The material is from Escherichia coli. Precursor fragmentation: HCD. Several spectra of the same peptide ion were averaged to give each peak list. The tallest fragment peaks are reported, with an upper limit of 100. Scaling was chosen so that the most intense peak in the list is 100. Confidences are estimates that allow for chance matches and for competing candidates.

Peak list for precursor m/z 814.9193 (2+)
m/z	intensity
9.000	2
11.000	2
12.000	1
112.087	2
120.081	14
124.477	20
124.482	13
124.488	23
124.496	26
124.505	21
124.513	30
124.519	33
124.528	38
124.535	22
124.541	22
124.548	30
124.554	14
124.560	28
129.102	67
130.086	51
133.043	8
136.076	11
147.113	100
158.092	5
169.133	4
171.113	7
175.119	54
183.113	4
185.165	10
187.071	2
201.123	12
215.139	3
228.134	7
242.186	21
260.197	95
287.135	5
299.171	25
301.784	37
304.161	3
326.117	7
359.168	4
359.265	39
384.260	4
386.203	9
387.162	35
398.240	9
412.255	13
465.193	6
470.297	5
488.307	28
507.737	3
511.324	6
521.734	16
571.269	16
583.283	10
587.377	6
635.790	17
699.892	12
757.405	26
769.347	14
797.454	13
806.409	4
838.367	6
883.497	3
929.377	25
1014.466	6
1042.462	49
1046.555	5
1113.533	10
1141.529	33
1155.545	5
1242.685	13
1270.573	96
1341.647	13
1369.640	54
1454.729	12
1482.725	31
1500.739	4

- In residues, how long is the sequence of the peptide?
  Residues: 14.

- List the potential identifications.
  #1 DDRPVGEC[+57.0215]LVEVLK | confident

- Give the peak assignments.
  immonium R-NH3	112.087
y1-H2O	129.102
y1-NH3	130.086
immonium C(cam)	133.043
y1	147.113
internal GE	187.071
y2-H2O	242.186
y2	260.197
a3	359.168
y3	359.265
b3	387.162
b8 2+	465.193
y4-H2O	470.297
y4	488.307
b9 2+	521.734
b10 2+	571.269
b5	583.283
y5	587.377
b11 2+	635.790
y12 2+	699.892
y13 2+	757.405
b7	769.347
parent-NH3 2+	806.409
b8	929.377
a9	1014.466
b9	1042.462
y9	1046.555
a10	1113.533
b10	1141.529
y11	1242.685
b11	1270.573
a12	1341.647
b12	1369.640
a13	1454.729
b13	1482.725

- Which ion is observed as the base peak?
  m/z 147.113: y1, the last residue (K), charge 1+.